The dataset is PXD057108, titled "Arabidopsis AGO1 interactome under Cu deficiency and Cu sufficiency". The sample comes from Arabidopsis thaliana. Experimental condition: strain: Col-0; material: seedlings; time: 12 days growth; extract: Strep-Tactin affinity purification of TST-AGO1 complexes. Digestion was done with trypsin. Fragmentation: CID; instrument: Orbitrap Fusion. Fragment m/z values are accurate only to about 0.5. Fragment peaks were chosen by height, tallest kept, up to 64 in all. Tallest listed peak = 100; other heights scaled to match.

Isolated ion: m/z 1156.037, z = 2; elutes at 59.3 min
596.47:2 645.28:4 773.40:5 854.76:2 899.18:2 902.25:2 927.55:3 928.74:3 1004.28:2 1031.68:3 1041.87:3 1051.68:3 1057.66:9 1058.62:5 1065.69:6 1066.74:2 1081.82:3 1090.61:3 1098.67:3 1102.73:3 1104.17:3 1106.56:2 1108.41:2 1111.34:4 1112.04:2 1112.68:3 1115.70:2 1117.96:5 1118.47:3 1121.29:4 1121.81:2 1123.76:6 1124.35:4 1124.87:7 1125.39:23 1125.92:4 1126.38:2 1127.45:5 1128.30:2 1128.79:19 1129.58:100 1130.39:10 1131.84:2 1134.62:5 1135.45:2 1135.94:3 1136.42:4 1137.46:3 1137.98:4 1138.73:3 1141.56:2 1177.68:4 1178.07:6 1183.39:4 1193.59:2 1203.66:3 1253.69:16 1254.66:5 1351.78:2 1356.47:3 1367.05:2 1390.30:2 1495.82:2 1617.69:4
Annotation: y6 = 645.28, y8 +GA = 773.40, y11 +QYE = 1193.59, y12 +Y = 1356.47, y15 +SSS = 1617.69, b11 = 1118.47, a10 = 927.55
Likeliest peptide: GFLFGTASSSYQYEGAVNEGAR, probability 0.90
Modifications: none
Calculated monoisotopic mass: 2310.0553 Da
Share of listed intensity explained: 6%
Neutral mass: 2310.059 Da